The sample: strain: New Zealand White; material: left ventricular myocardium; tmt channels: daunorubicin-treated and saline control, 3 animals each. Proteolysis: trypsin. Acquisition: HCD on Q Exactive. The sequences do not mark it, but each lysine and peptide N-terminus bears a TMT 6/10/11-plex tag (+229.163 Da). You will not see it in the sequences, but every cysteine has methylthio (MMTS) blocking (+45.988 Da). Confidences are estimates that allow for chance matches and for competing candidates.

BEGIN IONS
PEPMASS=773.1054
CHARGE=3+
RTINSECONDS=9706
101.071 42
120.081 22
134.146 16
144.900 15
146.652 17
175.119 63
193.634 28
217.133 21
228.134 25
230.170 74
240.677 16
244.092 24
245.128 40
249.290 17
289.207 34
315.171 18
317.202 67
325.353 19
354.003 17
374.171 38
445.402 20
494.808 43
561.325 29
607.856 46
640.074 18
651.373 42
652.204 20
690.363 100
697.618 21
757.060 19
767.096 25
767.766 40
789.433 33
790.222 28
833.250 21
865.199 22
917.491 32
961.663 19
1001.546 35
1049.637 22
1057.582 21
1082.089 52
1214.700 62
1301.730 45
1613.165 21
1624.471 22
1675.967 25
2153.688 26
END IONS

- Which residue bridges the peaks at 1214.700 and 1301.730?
  Taking the difference yields 87.030, in agreement with serine (S), residue mass 87.032.

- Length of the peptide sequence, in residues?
  It contains 17 residues.

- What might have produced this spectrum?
  SPFEVQVSPEAGTQKVR 99%

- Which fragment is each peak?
  y1	175.119
y7++	494.808
y9	1214.700
y9++	607.856
y10	1301.730
y10++	651.373
b1	317.202
b3	561.325
b4	690.363
b5	789.433
b6	917.491
a1	289.207
prec-H2O+++	767.096
int. PF-CO	217.133
int. VQ	228.134
int. PF	245.128
int. PFE	374.171
Imm-Q	101.071
Imm-F	120.081
whole tag	230.170

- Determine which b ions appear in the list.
  b1, b3, b4, b5 and b6.

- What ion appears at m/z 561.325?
  m/z 561.325 corresponds to b3, i.e. the first 3 residues (SPF), charge 1+.

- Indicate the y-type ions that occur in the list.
  y1, y7, y9 and y10.